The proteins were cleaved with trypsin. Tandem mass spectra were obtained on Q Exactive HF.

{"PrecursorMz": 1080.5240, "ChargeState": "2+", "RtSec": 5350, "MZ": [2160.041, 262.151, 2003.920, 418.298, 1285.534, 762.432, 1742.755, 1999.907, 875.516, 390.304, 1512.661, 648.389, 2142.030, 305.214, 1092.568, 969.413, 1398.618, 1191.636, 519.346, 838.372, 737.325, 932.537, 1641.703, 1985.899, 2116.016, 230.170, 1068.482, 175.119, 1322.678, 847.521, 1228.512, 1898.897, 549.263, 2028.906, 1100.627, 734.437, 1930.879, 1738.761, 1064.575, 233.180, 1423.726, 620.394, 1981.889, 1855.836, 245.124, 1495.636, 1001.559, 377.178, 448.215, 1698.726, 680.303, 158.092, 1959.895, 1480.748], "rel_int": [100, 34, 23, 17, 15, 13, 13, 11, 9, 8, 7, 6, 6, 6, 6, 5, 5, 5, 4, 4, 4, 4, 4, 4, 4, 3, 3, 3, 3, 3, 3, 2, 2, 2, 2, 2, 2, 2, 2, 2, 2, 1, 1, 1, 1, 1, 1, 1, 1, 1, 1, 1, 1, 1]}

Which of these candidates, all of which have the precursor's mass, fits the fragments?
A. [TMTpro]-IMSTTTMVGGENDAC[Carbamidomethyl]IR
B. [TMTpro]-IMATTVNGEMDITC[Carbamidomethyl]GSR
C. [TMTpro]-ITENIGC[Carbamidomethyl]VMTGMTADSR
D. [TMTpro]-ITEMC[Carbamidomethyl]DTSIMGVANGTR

Candidate C. Matched b and y fragment ions: 4 for A, 6 for B, 28 for C and 8 for D.

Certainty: very strong
Ion assignments: y1-NH3 = 158.092 | y1 = 175.119 | y2-NH3 = 245.124 | y2 = 262.151 | whole tag = 305.214 | y3 = 377.178 | a1 = 390.304 | b1 = 418.298 | y4 = 448.215 | b2 = 519.346 | y5 = 549.263 | a3 = 620.394 | b3 = 648.389 | y6 = 680.303 | a4 = 734.437 | y7 = 737.325 | b4 = 762.432 | y8 = 838.372 | a5 = 847.521 | b5 = 875.516 | b6 = 932.537 | y9 = 969.413 | a7 = 1064.575 | y10 = 1068.482 | b7 = 1092.568 | b8 = 1191.636 | y11 = 1228.512 | y12 = 1285.534 | b9 = 1322.678 | y13 = 1398.618 | b10 = 1423.726 | b11 = 1480.748 | y14-NH3 = 1495.636 | y14 = 1512.661 | y15 = 1641.703 | y16 = 1742.755 | b15 = 1898.897 | parent = 2160.041